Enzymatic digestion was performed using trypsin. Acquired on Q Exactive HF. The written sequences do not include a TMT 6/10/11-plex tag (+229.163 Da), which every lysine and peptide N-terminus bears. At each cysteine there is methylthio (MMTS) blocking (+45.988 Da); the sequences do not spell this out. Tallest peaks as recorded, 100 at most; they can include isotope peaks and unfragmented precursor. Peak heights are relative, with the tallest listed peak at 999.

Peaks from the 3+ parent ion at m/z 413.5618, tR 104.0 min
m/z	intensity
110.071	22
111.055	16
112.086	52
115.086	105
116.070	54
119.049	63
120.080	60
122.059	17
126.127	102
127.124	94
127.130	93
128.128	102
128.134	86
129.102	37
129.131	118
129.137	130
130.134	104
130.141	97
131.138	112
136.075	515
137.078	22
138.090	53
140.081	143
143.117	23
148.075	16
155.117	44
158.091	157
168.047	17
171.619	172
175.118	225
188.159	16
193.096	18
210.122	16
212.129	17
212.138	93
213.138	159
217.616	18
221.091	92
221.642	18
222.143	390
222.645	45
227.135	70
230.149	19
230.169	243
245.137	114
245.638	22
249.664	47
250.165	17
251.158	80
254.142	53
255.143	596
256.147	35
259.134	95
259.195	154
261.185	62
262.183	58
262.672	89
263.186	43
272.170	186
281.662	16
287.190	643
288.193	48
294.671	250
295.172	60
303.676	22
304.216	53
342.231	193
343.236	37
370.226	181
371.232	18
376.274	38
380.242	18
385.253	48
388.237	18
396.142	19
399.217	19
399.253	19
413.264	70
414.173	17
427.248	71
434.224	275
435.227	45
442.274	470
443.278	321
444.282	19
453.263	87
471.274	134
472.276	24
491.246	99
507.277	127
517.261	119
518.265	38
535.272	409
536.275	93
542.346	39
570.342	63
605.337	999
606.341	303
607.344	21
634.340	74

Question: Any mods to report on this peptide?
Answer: Reportable modification: yes; oxidation on M2.

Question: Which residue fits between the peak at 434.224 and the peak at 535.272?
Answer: Taking the difference yields 101.048, in agreement with threonine (T), residue mass 101.048.

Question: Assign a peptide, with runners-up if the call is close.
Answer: GM(+15.99)TVYGLPR
Confidence: 99%

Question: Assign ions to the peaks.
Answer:
175.118: y1+ +R
272.170: y2+ +P
385.253: y3+ +L
442.274: y4+ +G
221.642: y4++
605.337: y5+ +Y
287.190: b1+ +G
434.224: b2+ +M(+15.99)
535.272: b3+ +T
634.340: b4+ +V
158.091: y1-NH3+
255.143: y2-NH3+
370.226: b2-CH4SO+
471.274: b3-CH4SO+
517.261: b3-H2O+
570.342: b4-CH4SO+
259.195: a1+
507.277: a3+
606.341: a4+
193.096: internal YG-CO
221.091: internal YG
112.086: imm R-NH3
136.075: imm Y
230.169: cleaved tag
126.127: reporter ion
127.124: reporter ion
127.130: reporter ion
128.128: reporter ion
128.134: reporter ion
129.131: reporter ion
129.137: reporter ion
130.134: reporter ion
130.141: reporter ion
131.138: reporter ion
137.078: imm Y isotope
256.147: y2-NH3+ isotope
288.193: b1+ isotope
371.232: b2-CH4SO+ isotope
435.227: b2+ isotope
472.276: b3-CH4SO+ isotope
518.265: b3-H2O+ isotope
536.275: b3+ isotope
607.344: a4+ isotope

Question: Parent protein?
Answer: Calponin-1 (Cnn1, Q08091, Mus musculus), residues 257 to 265 (other genes whose proteins hold it: 1).

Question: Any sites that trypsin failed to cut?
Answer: No, none.

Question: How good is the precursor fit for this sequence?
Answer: Error in ppm: -4.5 (calculated m/z 413.5637).